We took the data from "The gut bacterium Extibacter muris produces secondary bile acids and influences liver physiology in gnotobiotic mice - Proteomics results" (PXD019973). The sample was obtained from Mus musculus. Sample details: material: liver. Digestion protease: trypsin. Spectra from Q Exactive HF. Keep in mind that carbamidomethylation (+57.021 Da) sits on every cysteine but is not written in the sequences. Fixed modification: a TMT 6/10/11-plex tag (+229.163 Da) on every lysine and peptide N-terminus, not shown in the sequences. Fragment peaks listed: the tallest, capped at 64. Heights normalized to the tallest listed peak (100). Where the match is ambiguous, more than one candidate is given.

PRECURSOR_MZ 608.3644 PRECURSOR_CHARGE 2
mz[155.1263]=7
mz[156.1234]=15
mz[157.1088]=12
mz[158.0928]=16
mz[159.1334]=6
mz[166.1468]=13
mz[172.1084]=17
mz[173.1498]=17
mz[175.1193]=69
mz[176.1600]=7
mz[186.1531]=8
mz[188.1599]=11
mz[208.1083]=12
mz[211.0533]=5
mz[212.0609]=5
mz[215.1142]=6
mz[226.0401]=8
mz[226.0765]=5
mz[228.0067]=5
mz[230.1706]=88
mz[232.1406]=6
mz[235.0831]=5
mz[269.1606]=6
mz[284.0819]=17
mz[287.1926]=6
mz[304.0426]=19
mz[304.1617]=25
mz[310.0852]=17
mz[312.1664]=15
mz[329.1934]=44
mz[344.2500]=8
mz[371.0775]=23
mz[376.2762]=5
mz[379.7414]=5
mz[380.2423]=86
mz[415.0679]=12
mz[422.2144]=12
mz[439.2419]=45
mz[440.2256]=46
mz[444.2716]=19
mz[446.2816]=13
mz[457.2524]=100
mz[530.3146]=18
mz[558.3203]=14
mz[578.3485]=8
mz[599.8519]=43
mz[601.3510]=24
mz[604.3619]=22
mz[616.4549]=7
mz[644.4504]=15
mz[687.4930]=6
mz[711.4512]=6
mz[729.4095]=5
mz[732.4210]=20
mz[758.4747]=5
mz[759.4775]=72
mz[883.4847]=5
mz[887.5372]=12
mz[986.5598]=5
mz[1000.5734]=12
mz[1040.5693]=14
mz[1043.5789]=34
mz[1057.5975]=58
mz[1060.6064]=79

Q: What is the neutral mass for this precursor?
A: Computed: 1214.714 Da. Method: (m/z − 1.00728) × 2.

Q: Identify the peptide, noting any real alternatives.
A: GKDQPGR
Confidence in the match: 0.99

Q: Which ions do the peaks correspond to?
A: 175.1193 = y1, 232.1406 = y2, 329.1934 = y3, 457.2524 = y4, 287.1926 = b1, 644.4504 = b2, 759.4775 = b3, 887.5372 = b4, 444.2716 = b4++, 157.1088 = y1-H2O, 158.0928 = y1-NH3, 215.1142 = y2-NH3, 312.1664 = y3-NH3, 439.2419 = y4-H2O, 440.2256 = y4-NH3, 616.4549 = a2, 599.8519 = prec-NH3++, 601.3510 = int KDQ, 230.1706 = tag ion

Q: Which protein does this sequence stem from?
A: Formimidoyltransferase-cyclodeaminase (Ftcd, Q91XD4), residues 209 to 215.

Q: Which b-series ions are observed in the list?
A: b1, b2, b3 and b4.

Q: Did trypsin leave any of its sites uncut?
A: It contains 1, located after K2.